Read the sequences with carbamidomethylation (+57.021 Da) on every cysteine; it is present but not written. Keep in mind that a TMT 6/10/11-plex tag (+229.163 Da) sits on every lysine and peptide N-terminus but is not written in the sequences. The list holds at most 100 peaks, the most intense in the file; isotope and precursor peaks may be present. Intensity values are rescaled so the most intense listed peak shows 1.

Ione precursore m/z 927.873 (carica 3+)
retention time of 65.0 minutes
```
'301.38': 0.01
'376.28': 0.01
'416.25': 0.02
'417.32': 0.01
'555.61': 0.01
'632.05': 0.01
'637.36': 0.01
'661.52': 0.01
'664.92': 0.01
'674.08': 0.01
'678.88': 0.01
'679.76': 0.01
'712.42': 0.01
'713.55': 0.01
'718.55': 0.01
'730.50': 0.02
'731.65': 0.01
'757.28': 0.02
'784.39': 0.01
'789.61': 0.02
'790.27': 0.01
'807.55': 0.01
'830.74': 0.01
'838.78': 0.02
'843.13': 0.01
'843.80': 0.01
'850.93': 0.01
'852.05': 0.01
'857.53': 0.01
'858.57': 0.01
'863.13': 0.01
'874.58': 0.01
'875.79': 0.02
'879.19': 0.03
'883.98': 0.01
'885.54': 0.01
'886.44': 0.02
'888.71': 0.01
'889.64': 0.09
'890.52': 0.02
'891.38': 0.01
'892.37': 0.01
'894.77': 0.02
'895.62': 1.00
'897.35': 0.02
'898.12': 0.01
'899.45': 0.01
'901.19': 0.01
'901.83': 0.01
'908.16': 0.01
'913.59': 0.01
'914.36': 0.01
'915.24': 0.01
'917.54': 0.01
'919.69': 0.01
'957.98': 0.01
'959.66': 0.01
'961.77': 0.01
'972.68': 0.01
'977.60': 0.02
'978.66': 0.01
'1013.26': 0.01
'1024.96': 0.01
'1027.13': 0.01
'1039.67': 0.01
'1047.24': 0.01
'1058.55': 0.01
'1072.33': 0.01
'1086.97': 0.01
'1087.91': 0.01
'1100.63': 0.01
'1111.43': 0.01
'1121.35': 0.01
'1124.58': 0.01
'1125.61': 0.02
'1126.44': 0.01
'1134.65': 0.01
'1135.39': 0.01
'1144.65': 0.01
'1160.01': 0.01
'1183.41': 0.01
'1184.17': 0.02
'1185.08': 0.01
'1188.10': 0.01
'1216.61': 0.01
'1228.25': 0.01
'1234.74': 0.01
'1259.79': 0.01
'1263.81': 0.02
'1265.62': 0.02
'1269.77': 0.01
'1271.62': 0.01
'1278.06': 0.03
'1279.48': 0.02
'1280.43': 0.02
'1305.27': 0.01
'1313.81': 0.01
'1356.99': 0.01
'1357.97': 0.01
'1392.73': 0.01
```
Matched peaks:
730.50,y5
1184.17,y15++
416.25,b2 +AD
977.60,b12-H3PO4++
895.62,prec-H3PO4+++
417.32,b2 13C
731.65,y5 13C
Peptide call: ADSRESLKPAT(+79.97)KPVASK (prob. 0.30); ADS(+79.97)RESLKPATKPVASK (prob. 0.30); ADSRES(+79.97)LKPATKPVASK (prob. 0.30)
Same sequence; the site is what is uncertain.
From protein: Microtubule-associated protein 1B (Map1b, P14873)
Organism: Mus musculus
Precursor neutral mass: 2780.597 Da

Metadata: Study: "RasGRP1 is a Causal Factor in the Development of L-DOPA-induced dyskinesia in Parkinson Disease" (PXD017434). Source organism: Mus musculus. Experimental condition: material: striatum; treatment: L-DOPA; extract: phosphopeptide enrichment (Fe-NTA). Peptides were generated by digestion with trypsin. For these measurements the instrument was Orbitrap Fusion and fragmentation was done by CID. The fragment scans are low resolution (about ±0.5 m/z).